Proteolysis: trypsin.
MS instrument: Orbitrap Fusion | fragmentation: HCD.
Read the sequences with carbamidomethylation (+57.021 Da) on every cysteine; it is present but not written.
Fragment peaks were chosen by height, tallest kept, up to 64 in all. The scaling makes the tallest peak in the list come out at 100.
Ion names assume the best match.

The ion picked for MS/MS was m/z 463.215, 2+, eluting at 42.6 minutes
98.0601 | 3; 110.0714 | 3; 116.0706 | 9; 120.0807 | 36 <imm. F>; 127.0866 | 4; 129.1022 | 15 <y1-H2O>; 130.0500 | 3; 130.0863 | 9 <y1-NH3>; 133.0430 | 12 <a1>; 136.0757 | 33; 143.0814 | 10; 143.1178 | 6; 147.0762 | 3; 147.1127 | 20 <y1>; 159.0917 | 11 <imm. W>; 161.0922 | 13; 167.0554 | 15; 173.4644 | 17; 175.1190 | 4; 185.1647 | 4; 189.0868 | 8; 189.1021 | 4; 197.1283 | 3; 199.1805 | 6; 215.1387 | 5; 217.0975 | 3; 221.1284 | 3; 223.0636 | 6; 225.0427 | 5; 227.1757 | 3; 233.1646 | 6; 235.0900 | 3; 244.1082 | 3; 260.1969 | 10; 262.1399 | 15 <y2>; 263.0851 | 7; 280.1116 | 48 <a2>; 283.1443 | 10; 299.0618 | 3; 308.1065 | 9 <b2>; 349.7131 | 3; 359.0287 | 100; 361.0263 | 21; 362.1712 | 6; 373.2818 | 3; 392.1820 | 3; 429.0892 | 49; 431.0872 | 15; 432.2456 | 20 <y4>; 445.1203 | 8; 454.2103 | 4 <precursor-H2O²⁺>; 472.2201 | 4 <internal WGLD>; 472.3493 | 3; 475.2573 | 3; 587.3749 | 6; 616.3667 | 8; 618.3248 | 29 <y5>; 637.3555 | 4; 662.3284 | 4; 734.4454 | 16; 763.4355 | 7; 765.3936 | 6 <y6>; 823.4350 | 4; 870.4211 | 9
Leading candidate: CFWGLDK, almost certain, 98%
Mods: only the fixed ones | Calculated monoisotopic mass: 924.4164 Da | Matched intensity: 33% | Bonds covered: 5 of 6